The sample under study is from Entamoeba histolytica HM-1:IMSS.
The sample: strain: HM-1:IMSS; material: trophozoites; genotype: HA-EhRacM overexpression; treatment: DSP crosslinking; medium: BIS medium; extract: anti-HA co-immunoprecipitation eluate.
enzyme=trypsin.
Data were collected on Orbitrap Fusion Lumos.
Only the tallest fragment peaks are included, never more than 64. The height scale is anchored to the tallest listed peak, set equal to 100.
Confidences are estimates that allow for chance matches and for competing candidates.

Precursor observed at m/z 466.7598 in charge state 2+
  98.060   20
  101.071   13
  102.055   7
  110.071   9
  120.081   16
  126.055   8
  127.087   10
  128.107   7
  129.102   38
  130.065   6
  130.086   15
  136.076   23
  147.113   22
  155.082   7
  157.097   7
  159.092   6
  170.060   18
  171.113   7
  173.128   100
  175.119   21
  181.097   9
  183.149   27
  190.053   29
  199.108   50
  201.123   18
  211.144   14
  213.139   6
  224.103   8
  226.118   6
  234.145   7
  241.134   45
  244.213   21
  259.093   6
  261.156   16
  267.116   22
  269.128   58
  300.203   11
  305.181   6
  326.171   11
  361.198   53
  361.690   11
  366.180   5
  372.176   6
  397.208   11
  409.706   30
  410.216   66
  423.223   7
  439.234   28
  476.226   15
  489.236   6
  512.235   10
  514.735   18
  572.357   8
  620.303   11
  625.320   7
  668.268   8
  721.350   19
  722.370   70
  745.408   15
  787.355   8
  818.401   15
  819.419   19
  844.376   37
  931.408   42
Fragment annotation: 129.102 y1-H2O, 130.086 y1-NH3, 136.076 imm Y, 147.113 y1, 183.149 a2, 211.144 b2, 234.145 y2, 326.171 internal-PID, 361.690 y6++, 397.208 y3, 410.216 y7++, 423.223 internal-PPID, 489.236 internal-PIDY, 512.235 y4, 625.320 y5, 722.370 y6, 819.419 y7
Peptide call: IPPIDYSK
Conf.: near certain
Alternatives: -
Modified residues: none
Chemical formula: C44H69N9O13
Explained intensity: 29%
Source protein: Haloacid dehalogenase-like hydrolase (EHI_151930, C4LSN2)
Residues: 147-154
Protein's organism: Entamoeba histolytica
Observed mass: 931.505 Da
Stretches of unproven order: none
Apparently also in the isolation window: IPTWEASK, charge 2, m/z 466.25; its peaks: 305.181 y3, 620.303 y5, 721.350 y6, 818.401 y7